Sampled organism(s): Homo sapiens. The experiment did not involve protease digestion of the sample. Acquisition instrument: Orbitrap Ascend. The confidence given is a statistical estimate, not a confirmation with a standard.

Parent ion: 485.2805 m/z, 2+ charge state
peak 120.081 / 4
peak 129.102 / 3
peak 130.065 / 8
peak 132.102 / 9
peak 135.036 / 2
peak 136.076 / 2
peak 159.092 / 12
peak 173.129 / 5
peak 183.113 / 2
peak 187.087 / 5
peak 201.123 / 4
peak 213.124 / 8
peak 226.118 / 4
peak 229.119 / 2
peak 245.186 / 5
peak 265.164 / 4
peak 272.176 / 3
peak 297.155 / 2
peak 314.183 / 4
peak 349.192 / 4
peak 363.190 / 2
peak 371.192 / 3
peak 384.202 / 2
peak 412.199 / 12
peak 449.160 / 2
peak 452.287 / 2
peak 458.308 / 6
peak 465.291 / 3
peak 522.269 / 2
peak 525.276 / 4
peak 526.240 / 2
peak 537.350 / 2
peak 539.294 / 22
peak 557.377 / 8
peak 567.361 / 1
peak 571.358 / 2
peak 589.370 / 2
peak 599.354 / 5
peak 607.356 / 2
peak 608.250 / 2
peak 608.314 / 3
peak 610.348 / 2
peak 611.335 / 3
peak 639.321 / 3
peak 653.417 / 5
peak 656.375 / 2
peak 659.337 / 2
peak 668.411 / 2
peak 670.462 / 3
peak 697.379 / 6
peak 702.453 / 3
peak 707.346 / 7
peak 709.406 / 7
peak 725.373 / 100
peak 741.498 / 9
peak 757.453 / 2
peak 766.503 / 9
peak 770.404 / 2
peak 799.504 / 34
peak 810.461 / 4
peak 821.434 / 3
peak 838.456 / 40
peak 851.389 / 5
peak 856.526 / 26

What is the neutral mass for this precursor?
M = (m/z − 1.00728) × 2 = 968.546 Da.

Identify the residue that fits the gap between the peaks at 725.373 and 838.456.
The spacing comes out at 113.083. That corresponds to leucine or isoleucine (L/I), residue mass 113.084.

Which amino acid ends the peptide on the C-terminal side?
That is leucine or isoleucine (L/I).

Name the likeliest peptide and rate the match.
KANPGAWIL 99%

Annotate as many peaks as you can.
| m/z | ion |
|---|---|
| 132.102 | y1 |
| 159.092 | immonium W |
| 183.113 | b2-NH3 |
| 226.118 | b5-NH3(2+) |
| 245.186 | y2 |
| 297.155 | b3-NH3 |
| 314.183 | b3 |
| 363.190 | b7(2+) |
| 412.199 | internal PGAW |
| 522.269 | b6-NH3 |
| 539.294 | b6 |
| 656.375 | y6 |
| 697.379 | a7 |
| 725.373 | b7 |
| 810.461 | a8 |
| 821.434 | b8-NH3 |
| 838.456 | b8 |

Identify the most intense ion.
The m/z 725.373 peak is b7, meaning the first 7 residues (KANPGAW), charge 1+.

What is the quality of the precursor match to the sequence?
Error in ppm: +2.2 (calculated m/z 485.2795).